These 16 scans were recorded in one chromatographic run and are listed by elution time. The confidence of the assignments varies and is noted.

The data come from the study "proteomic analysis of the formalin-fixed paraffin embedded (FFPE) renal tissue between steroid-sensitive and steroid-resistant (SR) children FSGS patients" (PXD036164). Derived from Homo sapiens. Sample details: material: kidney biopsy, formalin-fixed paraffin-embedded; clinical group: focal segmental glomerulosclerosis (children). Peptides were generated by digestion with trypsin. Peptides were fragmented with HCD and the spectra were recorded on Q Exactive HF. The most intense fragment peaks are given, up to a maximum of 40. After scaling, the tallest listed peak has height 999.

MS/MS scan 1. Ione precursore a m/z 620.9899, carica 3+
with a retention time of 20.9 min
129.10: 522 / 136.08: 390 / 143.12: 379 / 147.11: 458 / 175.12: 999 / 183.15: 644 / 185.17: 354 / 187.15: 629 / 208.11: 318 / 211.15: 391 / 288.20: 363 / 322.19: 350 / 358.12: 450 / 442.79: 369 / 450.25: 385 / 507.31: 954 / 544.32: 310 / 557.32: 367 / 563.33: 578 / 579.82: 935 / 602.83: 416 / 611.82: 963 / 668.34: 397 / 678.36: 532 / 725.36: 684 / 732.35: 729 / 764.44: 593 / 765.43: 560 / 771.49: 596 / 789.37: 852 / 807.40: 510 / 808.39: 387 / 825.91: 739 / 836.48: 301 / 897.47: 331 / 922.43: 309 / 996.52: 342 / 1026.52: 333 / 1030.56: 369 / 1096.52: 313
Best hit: LPPK[Methyl]SEVSSDEDIQFR - uncertain, 60% / LPPKSE[Methyl]VSSDEDIQFR - outside chance, 20%
The site of the modification is ambiguous.
Protein's organism: Homo sapiens
Explained peaks, assuming the first: y1 (175.12), y2 (322.19), y3 (450.25), y4 (563.33), y5 (678.36), y6 (807.40), y7 (922.43), y14++ (825.91), b2 (211.15), a2 (183.15)

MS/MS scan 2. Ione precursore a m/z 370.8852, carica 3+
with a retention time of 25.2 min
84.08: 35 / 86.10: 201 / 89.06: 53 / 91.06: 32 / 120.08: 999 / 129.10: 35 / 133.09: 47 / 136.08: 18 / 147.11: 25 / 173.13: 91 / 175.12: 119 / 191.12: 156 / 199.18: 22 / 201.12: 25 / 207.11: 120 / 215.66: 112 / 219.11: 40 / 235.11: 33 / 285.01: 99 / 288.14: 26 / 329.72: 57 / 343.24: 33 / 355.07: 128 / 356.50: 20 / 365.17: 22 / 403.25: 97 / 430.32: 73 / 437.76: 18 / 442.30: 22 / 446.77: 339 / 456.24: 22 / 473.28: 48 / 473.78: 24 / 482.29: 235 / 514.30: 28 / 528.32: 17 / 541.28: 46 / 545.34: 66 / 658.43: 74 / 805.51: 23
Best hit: FASFIDK[Dimethyl]VR - probable, 90%
Monoisotopic mass: 1109.6233 Da
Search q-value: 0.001
Explained peaks: y1 (175.12), y3 (430.32), y3++ (215.66), y4 (545.34), y5 (658.43), y5++ (329.72), y6++ (403.25), y7++ (446.77), y8++ (482.29), b2 (219.11), y4-NH3 (528.32), y7-H2O++ (437.76), y8-H2O++ (473.28), y8-NH3++ (473.78), b3-H2O (288.14), a2 (191.12), internal-SF-CO (207.11), internal-SF (235.11), L/I immonium (86.10), F immonium (120.08)

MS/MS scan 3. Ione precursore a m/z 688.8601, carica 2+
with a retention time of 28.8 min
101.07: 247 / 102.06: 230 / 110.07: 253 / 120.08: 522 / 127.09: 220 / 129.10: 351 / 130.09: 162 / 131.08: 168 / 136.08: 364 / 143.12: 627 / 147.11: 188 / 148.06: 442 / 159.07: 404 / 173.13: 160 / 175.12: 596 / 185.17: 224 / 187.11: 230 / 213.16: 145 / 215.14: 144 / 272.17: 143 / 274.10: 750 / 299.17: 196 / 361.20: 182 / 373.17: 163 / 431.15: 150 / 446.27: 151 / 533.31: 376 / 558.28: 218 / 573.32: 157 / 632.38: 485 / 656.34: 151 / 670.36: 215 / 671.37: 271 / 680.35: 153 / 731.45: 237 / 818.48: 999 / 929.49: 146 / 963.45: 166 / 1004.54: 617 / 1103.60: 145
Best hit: SADVE[Carbamidomethyl]SVVSGTLR - probable, 90%
Monoisotopic mass: 1375.6943 Da
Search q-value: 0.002
Protein's organism: Homo sapiens
Explained peaks: y1 (175.12), y4 (446.27), y5 (533.31), y6 (632.38), y7 (731.45), y8 (818.48), y9 (1004.54), y10 (1103.60), b2 (159.07), b3 (274.10), b4 (373.17), a2 (131.08), parent-NH3++ (680.35), internal-SV (187.11), internal-TL (215.14)

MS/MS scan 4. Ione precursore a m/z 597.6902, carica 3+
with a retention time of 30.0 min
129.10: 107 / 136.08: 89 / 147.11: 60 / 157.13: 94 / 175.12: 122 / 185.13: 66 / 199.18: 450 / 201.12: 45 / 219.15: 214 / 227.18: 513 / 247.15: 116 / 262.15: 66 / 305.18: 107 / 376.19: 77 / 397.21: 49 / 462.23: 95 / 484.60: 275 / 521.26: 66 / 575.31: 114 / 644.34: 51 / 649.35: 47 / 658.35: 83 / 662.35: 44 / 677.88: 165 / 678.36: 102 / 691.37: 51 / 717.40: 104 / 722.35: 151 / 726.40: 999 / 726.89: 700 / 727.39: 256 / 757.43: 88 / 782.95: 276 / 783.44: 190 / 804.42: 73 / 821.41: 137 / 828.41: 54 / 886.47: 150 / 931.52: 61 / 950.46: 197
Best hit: LLLPGELAK[Dimethyl]HAVSEGTK - favoured, 80%
Explained peaks: y1 (147.11), y3 (305.18), y5 (521.26), y7 (691.37), y8 (828.41), y13++ (677.88), y14++ (726.40), y14+++ (484.60), y15++ (782.95), b2 (227.18), y1-H2O (129.10), y14-H2O++ (717.40), a2 (199.18), internal-LA-CO (157.13), internal-LA (185.13), internal-LPGE (397.21)

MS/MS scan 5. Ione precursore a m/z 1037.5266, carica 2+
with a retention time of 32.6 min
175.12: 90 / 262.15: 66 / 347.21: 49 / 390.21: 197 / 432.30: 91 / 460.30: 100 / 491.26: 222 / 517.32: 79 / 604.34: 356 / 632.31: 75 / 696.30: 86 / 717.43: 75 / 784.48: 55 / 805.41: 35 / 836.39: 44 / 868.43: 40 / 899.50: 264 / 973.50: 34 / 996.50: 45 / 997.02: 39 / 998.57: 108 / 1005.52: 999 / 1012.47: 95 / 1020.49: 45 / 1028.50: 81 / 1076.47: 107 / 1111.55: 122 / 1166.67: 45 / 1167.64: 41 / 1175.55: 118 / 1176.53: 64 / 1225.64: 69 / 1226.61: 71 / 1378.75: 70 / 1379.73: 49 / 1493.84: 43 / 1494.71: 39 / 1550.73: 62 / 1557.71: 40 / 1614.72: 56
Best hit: K[Methyl]GFIGPGIDVPAPDM[Oxidation]STGER - uncertain, 40%
Explained peaks: y1 (175.12), y6 (696.30), y10 (1076.47), y11 (1175.55), y15 (1557.71), y16 (1614.72), b3 (347.21), b4 (460.30), b5 (517.32), b8 (784.48), b9 (899.50), b10 (998.57), b12 (1166.67), b14 (1378.75), y6-CH4SO (632.31), y10-CH4SO (1012.47), y11-CH4SO (1111.55), a4 (432.30), parent-H2O++ (1028.50)

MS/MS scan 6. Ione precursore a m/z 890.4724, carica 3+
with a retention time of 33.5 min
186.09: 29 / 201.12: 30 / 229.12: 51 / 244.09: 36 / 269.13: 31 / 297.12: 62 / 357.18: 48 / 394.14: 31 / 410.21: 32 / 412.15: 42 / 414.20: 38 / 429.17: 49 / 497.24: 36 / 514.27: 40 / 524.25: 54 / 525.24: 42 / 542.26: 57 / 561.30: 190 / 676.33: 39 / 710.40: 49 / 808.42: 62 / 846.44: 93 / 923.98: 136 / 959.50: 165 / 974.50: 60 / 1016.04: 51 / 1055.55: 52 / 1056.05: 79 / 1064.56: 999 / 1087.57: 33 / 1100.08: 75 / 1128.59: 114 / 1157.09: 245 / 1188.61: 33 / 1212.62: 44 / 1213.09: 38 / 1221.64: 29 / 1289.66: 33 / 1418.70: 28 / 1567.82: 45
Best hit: LDQGGAPLAGTNK[Dimethyl]ETTIQGLDGLSER - probable, 85%
Monoisotopic mass: 2668.3668 Da
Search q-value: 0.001
Protein's organism: Homo sapiens
Explained peaks: y5 (561.30), y6 (676.33), y8 (846.44), y9 (974.50), y10 (1087.57), y11 (1188.61), y12 (1289.66), y13 (1418.70), y17++ (923.98), y18++ (959.50), y19++ (1016.04), y20++ (1064.56), y21++ (1100.08), y22++ (1128.59), y23++ (1157.09), b2 (229.12), b3 (357.18), b4 (414.20), b6 (542.26), y20-H2O++ (1055.55), y20-NH3++ (1056.05), y24-NH3++ (1212.62), b6-H2O (524.25), b6-NH3 (525.24), a2 (201.12), a6 (514.27), internal-DQ (244.09)

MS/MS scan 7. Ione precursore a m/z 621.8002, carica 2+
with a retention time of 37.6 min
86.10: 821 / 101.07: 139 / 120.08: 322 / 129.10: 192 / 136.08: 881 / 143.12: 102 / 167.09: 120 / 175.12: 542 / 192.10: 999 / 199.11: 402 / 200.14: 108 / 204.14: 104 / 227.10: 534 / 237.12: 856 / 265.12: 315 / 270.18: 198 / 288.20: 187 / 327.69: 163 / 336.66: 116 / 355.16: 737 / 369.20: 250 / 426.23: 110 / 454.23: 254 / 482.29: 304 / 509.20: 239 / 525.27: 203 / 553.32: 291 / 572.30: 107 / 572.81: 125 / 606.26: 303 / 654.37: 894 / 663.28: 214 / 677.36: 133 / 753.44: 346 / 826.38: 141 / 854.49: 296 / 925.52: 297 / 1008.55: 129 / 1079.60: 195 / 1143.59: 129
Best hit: GVLFYGPPGC[Trioxidation]GK - uncertain, 40%
Explained peaks: y2 (204.14), y5 (509.20), y6 (606.26), y7 (663.28), b3 (270.18), a2 (129.10), L/I immonium (86.10), F immonium (120.08), Y immonium (136.08)

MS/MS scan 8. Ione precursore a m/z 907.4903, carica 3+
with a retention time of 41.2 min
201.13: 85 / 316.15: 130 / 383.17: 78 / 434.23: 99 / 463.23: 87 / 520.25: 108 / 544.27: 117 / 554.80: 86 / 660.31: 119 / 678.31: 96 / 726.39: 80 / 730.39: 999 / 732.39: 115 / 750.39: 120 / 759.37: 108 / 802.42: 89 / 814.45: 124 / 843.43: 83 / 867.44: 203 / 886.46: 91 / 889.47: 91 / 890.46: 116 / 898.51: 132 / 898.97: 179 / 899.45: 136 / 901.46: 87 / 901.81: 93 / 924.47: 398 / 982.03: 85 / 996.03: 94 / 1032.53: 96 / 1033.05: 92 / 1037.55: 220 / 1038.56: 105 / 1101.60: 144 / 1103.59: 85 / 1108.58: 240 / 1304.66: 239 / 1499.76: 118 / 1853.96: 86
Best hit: SLDLDISK[Methyl]TNVNGGAIALGHPLGGSGSR - outside chance, 15% / SLDLD[Methyl]ISKTNVNGGAIALGHPLGGSGSR - outside chance, 10%
The site of the modification is ambiguous.
Explained peaks, assuming the first: y5 (463.23), y6 (520.25), y8 (730.39), y9 (867.44), y9++ (434.23), y10 (924.47), y11 (1037.55), y12 (1108.58), y12++ (554.80), b2 (201.13), b3 (316.15), b5 (544.27), b10 (1101.60), b15 (1499.76), b15++ (750.39), b19 (1853.96), b20++ (996.03), parent-H2O+++ (901.46), parent-NH3+++ (901.81)

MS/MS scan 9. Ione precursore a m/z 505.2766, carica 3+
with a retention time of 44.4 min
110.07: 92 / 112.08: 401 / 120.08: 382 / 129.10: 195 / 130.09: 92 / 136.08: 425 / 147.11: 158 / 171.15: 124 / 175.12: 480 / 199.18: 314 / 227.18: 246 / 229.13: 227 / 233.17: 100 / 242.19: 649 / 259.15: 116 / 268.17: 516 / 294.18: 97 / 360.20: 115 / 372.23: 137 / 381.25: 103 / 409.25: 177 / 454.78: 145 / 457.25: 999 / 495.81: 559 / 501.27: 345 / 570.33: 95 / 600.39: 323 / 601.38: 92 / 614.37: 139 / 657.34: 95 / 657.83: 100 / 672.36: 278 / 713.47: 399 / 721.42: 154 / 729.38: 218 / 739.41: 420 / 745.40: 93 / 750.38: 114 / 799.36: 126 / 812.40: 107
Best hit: unknown

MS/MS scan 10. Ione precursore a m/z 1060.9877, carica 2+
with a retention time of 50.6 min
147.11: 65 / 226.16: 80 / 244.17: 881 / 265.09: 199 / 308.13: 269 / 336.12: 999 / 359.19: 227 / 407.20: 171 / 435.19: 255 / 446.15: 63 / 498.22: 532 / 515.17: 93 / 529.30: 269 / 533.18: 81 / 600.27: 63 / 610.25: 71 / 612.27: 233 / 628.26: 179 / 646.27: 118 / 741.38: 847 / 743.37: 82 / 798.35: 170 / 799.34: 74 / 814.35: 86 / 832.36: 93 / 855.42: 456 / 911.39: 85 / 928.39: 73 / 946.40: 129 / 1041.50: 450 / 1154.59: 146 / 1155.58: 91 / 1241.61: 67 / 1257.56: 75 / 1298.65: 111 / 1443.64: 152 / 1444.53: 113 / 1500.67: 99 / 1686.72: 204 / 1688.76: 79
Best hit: C[Trioxidation]IAVGESDGSIWNPDGIDPK - probable, 85%
Monoisotopic mass: 2119.9368 Da
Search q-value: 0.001
Explained peaks: y1 (147.11), y2 (244.17), y3 (359.19), y5 (529.30), y7 (741.38), y8 (855.42), y9 (1041.50), y10 (1154.59), y11 (1241.61), y12 (1298.65), b2 (265.09), b3 (336.12), b4 (435.19), y2-H2O (226.16), a3 (308.13), a4 (407.20), internal-PDGID (498.22)

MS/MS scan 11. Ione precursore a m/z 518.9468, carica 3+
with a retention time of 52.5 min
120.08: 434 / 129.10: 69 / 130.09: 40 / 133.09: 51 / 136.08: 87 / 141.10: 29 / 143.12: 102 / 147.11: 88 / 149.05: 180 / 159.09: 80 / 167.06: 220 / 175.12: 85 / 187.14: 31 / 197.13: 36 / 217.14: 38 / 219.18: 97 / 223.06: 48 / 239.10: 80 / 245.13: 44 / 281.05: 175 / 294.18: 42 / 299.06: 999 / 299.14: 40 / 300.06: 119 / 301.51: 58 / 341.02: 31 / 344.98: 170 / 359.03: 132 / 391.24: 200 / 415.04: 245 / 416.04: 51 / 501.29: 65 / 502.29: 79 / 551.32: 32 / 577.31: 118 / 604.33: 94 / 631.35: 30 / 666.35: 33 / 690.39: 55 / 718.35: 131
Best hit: FK[Methyl]EANNFLWPFK - uncertain, 60% / FKE[Methyl]ANNFLWPFK - outside chance, 20%
The site of the modification is ambiguous.
Protein's organism: Homo sapiens
Explained peaks, assuming the first: y1 (147.11), y2 (294.18), y3 (391.24), y4 (577.31), y5 (690.39), b6 (718.35), y1-H2O (129.10), y1-NH3 (130.09), F immonium (120.08), W immonium (159.09)

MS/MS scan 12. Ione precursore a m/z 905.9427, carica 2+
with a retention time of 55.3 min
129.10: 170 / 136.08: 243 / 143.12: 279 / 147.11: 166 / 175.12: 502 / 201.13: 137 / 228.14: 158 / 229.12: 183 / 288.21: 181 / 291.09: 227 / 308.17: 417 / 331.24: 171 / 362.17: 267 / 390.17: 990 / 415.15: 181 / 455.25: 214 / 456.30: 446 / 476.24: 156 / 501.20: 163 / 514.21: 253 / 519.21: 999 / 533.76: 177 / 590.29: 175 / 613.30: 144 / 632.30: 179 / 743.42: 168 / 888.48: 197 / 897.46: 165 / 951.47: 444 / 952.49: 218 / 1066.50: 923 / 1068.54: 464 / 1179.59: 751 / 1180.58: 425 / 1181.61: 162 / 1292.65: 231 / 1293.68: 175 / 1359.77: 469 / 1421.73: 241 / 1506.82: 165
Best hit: [Formyl]-DFVEILDGGHEDAPLR - favoured, 80%
Explained peaks: y1 (175.12), y2 (288.21), y4 (456.30), y9 (951.47), y9++ (476.24), y10 (1066.50), y10++ (533.76), y11 (1179.59), y11++ (590.29), y12 (1292.65), y13 (1421.73), b2 (291.09), b3 (390.17), b4 (519.21), b5 (632.30), b4-H2O (501.20), a3 (362.17), internal-VE-CO (201.13), internal-VE (229.12)

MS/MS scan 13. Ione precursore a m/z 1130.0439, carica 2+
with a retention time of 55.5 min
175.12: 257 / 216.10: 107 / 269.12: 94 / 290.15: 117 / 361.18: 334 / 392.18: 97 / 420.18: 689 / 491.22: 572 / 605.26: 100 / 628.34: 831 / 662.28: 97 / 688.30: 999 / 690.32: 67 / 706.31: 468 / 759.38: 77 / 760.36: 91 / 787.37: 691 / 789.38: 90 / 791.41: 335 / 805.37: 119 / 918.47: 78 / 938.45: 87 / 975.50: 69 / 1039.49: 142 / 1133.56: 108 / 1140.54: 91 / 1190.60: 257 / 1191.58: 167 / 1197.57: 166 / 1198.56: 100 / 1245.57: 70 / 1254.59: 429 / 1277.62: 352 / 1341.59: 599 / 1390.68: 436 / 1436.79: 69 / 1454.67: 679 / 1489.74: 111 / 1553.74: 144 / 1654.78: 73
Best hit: [Formyl]-DLYANTVLSGGTTM[Oxidation]YPGIADR - probable, 90%
Monoisotopic mass: 2258.0525 Da
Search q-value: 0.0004
Explained peaks: y1 (175.12), y2 (290.15), y3 (361.18), y6 (628.34), y7 (791.41), y8 (938.45), y9 (1039.49), y10 (1140.54), y11 (1197.57), y12 (1254.59), b3 (420.18), b4 (491.22), b5 (605.26), b6 (706.31), b7 (805.37), b8 (918.47), y9-CH4SO (975.50), y11-CH4SO (1133.56), y13-CH4SO (1277.62), b6-H2O (688.30), b7-H2O (787.37), a3 (392.18), internal-NT (216.10)

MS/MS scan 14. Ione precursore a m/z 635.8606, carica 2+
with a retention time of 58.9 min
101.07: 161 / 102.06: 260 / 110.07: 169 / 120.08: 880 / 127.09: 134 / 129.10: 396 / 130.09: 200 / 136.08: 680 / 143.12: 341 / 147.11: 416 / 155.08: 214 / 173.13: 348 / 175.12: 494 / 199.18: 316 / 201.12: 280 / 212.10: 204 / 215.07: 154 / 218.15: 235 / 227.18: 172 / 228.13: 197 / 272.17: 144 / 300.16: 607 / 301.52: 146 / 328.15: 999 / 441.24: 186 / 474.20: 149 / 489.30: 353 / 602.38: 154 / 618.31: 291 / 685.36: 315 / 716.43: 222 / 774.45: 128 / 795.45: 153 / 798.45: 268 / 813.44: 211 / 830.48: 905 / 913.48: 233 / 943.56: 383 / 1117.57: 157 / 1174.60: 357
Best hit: [Formyl]-ADLINNLGTIAK - probable, 90%
Monoisotopic mass: 1269.6929 Da
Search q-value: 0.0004
Explained peaks: y1 (147.11), y2 (218.15), y5 (489.30), y6 (602.38), y7 (716.43), y8 (830.48), y9 (943.56), b2 (215.07), b3 (328.15), b4 (441.24), y1-H2O (129.10), y1-NH3 (130.09), y2-NH3 (201.12), y8-NH3 (813.44), a3 (300.16), internal-LI-CO (199.18), internal-LI (227.18), internal-IN (228.13)

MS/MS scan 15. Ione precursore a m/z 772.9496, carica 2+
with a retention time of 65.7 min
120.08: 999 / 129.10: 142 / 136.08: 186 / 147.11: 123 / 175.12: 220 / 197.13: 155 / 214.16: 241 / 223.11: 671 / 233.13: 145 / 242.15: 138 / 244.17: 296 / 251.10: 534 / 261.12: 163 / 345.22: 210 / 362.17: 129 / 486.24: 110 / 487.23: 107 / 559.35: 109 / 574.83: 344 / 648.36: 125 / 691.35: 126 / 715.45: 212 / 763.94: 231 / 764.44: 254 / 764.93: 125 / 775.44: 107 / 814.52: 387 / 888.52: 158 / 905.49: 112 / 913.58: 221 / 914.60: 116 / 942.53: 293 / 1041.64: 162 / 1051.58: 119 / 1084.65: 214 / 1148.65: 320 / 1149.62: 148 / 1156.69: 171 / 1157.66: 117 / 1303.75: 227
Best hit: QLFDQVVK[Formyl]TIGLR - probable, 90%
Monoisotopic mass: 1543.8722 Da
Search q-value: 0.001
Explained peaks: y1 (175.12), y3 (345.22), y5 (559.35), y6 (715.45), y7 (814.52), y8 (913.58), y9 (1041.64), y10 (1156.69), y11 (1303.75), b2 (242.15), b4-H2O (486.24), b4-NH3 (487.23), a2 (214.16), parent-H2O++ (763.94), parent-NH3++ (764.44), F immonium (120.08)

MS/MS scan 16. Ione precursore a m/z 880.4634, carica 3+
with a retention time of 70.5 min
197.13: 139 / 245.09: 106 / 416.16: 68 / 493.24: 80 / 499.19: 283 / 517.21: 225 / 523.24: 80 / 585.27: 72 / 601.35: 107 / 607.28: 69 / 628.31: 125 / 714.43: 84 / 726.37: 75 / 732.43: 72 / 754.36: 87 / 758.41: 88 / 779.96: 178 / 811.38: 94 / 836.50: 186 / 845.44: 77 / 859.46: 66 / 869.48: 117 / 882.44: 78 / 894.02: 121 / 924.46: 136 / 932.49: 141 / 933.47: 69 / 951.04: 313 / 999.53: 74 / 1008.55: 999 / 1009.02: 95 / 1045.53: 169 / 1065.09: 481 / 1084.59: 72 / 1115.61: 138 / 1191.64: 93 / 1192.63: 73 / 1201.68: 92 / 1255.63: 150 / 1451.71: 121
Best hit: [Formyl]-VIHDNFGIVEGLM[Oxidation]TTVHAITATQK - outside chance, 35%
Explained peaks: y7 (732.43), y8 (869.48), b4 (493.24), b5 (607.28), b6 (754.36), b7 (811.38), b8 (924.46), y7-H2O (714.43), y19-NH3++ (1008.55), b13-H2O (1451.71), b13-H2O++ (726.37)